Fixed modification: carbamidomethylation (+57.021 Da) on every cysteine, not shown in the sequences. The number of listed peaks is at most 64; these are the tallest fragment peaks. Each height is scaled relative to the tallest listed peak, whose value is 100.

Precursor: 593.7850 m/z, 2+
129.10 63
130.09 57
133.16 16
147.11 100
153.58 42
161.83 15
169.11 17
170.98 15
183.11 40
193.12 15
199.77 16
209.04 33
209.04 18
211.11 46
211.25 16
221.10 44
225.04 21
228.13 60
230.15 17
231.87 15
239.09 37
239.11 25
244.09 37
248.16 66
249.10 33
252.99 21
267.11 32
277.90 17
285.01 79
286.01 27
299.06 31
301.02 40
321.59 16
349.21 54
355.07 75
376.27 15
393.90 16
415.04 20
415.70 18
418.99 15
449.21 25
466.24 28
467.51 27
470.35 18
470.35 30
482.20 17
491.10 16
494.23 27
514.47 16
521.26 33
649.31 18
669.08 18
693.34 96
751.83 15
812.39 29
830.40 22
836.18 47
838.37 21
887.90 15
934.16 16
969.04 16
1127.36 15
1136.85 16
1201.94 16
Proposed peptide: LNEHTAGDTTK
Estimated confidence: almost certain
Neutral mass: 1185.555 Da; Cleavage: one end was not made by the enzyme; Residues whose order the peaks leave open: L1-N2, T5-A6, G7-D8
Identified fragments:
129.10 63 y1-H2O
130.09 57 y1-NH3
133.16 16 unassigned
147.11 100 y1
153.58 42 unassigned
161.83 15 unassigned
169.11 17 unassigned
170.98 15 unassigned
183.11 40 unassigned
193.12 15 unassigned
199.77 16 unassigned
209.04 33 unassigned
209.04 18 unassigned
211.11 46 b2-NH3
211.25 16 unassigned
221.10 44 unassigned
225.04 21 unassigned
228.13 60 b2
230.15 17 y2-H2O
231.87 15 unassigned
239.09 37 unassigned
239.11 25 unassigned
244.09 37 int(AGD)
248.16 66 y2
249.10 33 unassigned
252.99 21 unassigned
267.11 32 unassigned
277.90 17 unassigned
285.01 79 unassigned
286.01 27 unassigned
299.06 31 unassigned
301.02 40 unassigned
321.59 16 unassigned
349.21 54 y3
355.07 75 unassigned
376.27 15 unassigned
393.90 16 unassigned
415.04 20 unassigned
415.70 18 y8++
418.99 15 unassigned
449.21 25 unassigned
466.24 28 a4
467.51 27 unassigned
470.35 18 unassigned
470.35 30 unassigned
482.20 17 int(NEHT)
491.10 16 unassigned
494.23 27 b4
514.47 16 unassigned
521.26 33 y5
649.31 18 unassigned
669.08 18 unassigned
693.34 96 y7
751.83 15 unassigned
812.39 29 y8-H2O
830.40 22 y8
836.18 47 unassigned
838.37 21 b8
887.90 15 unassigned
934.16 16 unassigned
969.04 16 unassigned
1127.36 15 unassigned
1136.85 16 unassigned
1201.94 16 unassigned

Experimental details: Species listed for the study: Candidatus Kuenenia stuttgartensis and Candidatus Brocadia sapporoensis. The proteins had been digested by trypsin. These are HCD spectra acquired on Q Exactive.